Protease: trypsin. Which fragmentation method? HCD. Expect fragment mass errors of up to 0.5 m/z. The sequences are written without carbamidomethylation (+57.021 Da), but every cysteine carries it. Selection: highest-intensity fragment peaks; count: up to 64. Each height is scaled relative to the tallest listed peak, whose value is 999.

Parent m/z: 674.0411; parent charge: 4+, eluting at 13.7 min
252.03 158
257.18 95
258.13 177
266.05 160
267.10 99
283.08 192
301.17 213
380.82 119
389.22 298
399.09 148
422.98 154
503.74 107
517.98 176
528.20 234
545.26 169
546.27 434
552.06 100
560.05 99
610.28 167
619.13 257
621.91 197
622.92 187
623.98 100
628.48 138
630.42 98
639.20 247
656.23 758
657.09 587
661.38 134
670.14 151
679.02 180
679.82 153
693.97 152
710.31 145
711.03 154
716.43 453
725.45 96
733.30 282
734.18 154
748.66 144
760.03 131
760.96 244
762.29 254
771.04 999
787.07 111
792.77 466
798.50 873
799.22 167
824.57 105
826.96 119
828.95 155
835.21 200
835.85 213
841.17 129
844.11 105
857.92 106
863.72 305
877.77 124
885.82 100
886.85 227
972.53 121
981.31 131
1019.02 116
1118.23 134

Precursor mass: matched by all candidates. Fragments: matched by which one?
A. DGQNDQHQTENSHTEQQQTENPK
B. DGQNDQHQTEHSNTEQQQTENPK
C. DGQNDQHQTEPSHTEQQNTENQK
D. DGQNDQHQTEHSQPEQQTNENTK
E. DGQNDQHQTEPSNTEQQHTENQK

Pick C, DGQNDQHQTEPSHTEQQNTENQK. Matched b and y ions: 13 for A, 12 for B, 16 for C, 9 for D and 13 for E.

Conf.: 99%
Interpreted peaks:
- y2-NH3, 258.13
- b3-H2O, 283.08
- b3, 301.17
- y3, 389.22
- y5, 619.13
- y11++, 679.02
- y6, 733.30
- y6 13C, 734.18
- y13++, 771.04
- y20+++, 798.50
- y15++, 885.82